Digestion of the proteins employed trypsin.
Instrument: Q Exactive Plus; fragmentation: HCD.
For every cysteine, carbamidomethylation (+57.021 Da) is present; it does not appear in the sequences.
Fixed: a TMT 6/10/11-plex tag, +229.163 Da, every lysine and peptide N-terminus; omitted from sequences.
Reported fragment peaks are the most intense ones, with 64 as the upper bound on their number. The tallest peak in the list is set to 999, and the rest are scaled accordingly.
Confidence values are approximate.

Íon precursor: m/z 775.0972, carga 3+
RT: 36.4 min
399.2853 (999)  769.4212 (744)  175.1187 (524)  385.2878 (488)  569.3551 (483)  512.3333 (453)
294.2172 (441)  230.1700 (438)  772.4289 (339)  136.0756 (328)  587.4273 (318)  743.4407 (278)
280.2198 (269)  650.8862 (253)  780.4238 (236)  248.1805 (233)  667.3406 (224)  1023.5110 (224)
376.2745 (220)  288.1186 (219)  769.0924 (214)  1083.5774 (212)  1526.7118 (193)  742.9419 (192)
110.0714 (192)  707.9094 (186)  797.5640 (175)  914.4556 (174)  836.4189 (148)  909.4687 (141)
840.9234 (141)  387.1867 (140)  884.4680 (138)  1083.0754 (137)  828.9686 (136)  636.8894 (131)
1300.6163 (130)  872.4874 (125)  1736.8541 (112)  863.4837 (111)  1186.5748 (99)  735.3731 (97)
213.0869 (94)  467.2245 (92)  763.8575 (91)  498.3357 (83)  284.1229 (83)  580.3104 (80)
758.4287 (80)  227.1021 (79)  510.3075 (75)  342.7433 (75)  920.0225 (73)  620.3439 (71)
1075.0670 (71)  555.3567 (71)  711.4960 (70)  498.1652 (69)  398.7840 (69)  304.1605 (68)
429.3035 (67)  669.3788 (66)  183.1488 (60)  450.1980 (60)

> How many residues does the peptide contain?
The peptide is 15 residues long.

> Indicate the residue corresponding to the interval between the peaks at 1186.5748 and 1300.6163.
A difference of 114.0415 is observed; it matches asparagine (N), residue mass 114.0429.

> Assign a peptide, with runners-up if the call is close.
1. KPLPENYNELSLYER 99%

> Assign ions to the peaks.
399.2853 -> b3^2 | 769.4212 -> parent-17^3 | 175.1187 -> y1 | 569.3551 -> b6^2 | 512.3333 -> b5^2 | 294.2172 -> b1^2 | 230.1700 -> cleaved tag | 772.4289 -> b9^2 | 136.0756 -> imm. Y | 587.4273 -> b1 | 650.8862 -> b7^2 | 780.4238 -> y6 | 667.3406 -> y5 | 1023.5110 -> y8 | 769.0924 -> parent-18^3 | 1526.7118 -> y12 | 707.9094 -> b8^2 | 797.5640 -> b3 | 909.4687 -> y7 | 828.9686 -> b10^2 | 1300.6163 -> y10 | 872.4874 -> b11^2 | 1736.8541 -> y14 | 863.4837 -> b11-18^2 | 1186.5748 -> y9 | 467.2245 -> y3 | 763.8575 -> y12^2 | 580.3104 -> y4 | 227.1021 -> int PE | 342.7433 -> b2^2 | 920.0225 -> b12-18^2 | 304.1605 -> y2 | 450.1980 -> y3-17